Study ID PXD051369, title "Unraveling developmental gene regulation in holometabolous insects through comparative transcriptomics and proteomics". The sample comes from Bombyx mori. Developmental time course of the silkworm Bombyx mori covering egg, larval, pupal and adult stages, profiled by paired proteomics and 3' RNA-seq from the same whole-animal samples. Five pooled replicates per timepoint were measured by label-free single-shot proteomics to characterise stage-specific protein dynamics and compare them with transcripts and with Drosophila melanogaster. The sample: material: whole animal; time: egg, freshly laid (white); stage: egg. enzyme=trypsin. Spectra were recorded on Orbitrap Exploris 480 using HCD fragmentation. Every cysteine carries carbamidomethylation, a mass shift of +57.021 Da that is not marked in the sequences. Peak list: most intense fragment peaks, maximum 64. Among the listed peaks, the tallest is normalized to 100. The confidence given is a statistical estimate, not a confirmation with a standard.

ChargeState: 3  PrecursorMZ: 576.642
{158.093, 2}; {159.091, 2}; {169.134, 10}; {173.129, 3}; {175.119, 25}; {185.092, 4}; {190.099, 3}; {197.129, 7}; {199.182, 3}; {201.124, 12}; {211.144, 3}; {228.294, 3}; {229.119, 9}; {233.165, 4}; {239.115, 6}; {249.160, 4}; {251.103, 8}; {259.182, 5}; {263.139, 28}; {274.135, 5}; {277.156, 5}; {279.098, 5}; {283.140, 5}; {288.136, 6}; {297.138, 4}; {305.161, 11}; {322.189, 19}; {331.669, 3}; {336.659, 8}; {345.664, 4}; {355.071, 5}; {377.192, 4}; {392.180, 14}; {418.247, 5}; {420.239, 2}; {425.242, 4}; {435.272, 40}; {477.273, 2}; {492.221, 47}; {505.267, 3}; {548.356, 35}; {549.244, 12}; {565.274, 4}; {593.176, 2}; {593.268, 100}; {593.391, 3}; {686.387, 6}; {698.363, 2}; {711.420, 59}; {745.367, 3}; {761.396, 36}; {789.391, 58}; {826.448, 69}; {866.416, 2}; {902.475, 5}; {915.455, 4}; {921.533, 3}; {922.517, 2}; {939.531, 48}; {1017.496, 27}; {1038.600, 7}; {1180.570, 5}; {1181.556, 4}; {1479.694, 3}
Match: RGYDTPVLDYLIFR, probability 0.99
Chemical formula: C81H122N20O22 | Monoisotopic mass: 1726.9043 Da | Explained intensity: 84% | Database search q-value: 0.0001 | Neutral mass: 1726.904 Da | Residues whose order the peaks leave open: R1-Y3
What each peak is: 175.119 is y1, 322.189 is y2, 435.272 is y3, 548.356 is y4, 711.420 is y5, 826.448 is y6, 939.531 is y7, 1038.600 is y8, 377.192 is b3, 492.221 is b4, 593.268 is b5, 297.138 is b5^2, 345.664 is b6^2, 789.391 is b7, 902.475 is b8, 1017.496 is b9, 1180.570 is b10, 158.093 is y1-17, 305.161 is y2-17, 418.247 is y3-17, 288.136 is b5-18^2, 336.659 is b6-18^2, 565.274 is a5, 761.396 is a7, 169.134 is PV-28 internal, 197.129 is PV internal, 201.124 is LD-28 internal, 229.119 is LD internal, 249.160 is YL-28 internal, 251.103 is YD-28 internal, 277.156 is YL internal, 279.098 is YD internal, 392.180 is LDY internal, 425.242 is PVLD internal, 505.267 is LDYL internal